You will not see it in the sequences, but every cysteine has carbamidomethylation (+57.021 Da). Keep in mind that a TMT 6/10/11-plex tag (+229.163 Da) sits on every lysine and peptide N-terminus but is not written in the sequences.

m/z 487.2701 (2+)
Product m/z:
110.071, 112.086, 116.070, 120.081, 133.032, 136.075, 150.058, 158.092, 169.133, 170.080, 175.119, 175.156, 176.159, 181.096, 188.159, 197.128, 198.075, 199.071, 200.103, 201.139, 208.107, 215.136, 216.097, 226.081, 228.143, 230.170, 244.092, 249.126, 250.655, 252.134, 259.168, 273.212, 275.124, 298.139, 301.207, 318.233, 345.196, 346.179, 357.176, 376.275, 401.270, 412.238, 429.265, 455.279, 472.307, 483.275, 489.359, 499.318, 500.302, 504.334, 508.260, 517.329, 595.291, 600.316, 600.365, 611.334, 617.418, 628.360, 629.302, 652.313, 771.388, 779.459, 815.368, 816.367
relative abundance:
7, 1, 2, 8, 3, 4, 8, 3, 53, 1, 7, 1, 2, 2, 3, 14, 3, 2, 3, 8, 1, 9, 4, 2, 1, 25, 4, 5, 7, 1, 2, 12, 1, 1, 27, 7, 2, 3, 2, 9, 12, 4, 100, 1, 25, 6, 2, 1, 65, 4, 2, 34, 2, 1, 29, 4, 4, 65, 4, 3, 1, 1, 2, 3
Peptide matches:
#1 AQAQPVM: 0.99
Calculated mass: 972.5265 Da
Error: -0.9 ppm
Cleavages seen: 6 of 6
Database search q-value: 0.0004
Source protein: ATP synthase peripheral stalk subunit b, mitochondrial (ATP5PB, P24539)
Residues the ladder does not order: none
Explained peaks: 429.27 = b2; 500.30 = b3; 628.36 = b4; 169.13 = int(PV-CO); 600.37 = a4; 301.21 = b1; 230.17 = cleaved tag; 472.31 = a3; 197.13 = int(PV); 401.27 = a2; 273.21 = a1; 150.06 = y1; 483.28 = b3-NH3; 249.13 = y2; 611.33 = b4-NH3; 412.24 = b2-NH3; 200.10 = int(QA); 346.18 = y3

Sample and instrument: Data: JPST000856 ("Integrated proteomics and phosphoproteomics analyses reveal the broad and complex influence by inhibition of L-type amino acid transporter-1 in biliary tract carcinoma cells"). Sample species: Homo sapiens. Sample details: strain: KKU-213; material: biliary tract cancer cells; extract: whole proteome. The enzyme used for digestion was trypsin. The data come from Q Exactive.